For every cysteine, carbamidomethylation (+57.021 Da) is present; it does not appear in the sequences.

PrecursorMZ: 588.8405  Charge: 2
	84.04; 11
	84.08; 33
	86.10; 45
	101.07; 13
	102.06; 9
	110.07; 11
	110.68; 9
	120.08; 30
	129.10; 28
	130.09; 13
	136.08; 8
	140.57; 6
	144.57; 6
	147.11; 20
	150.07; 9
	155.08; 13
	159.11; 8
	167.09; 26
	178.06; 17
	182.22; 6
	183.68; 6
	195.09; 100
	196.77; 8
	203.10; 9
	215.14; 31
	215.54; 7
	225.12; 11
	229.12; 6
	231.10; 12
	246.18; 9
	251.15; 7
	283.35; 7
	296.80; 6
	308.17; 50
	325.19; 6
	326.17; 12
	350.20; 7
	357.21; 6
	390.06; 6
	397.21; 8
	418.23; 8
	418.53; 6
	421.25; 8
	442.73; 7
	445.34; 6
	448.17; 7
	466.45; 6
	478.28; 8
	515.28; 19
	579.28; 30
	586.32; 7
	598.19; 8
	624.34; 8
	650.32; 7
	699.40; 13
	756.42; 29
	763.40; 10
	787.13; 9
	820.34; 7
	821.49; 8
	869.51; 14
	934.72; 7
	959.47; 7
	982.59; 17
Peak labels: y1 147.11, y2 246.18, y7 699.40, y7(2+) 350.20, y8 756.42, y9 869.51, y10 982.59, b2 195.09, b3 308.17, b4 421.25, b5 478.28, y1-H2O 129.10, y1-NH3 130.09, y3-H2O 357.21, a2 167.09, internal GP 155.08, internal VE 229.12, internal HL 251.15, internal PAGV 325.19, E-H2O immonium 84.04, K-NH3 immonium 84.08, L/I immonium 86.10, E immonium 102.06, H immonium 110.07
Peptide call: GHLLGPAGVEVK (firm)
Monoisotopic mass: 1175.6663 Da; Mass error: +0.2 ppm; Intensity explained: 55%; Source protein: Nodal modulator 1 (nomo, A0A8C4IBJ2); Protein positions: 136-147; Residues the ladder does not order: G1-H2, P6-E10

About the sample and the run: The material is from Dicentrarchus labrax. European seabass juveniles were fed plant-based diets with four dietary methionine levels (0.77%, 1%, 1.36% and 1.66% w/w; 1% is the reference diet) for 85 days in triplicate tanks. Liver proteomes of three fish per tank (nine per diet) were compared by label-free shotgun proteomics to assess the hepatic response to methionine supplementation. Conditions of this sample: material: liver; time: 85 days of feeding. The digesting enzyme was trypsin. MS/MS acquired on Q Exactive.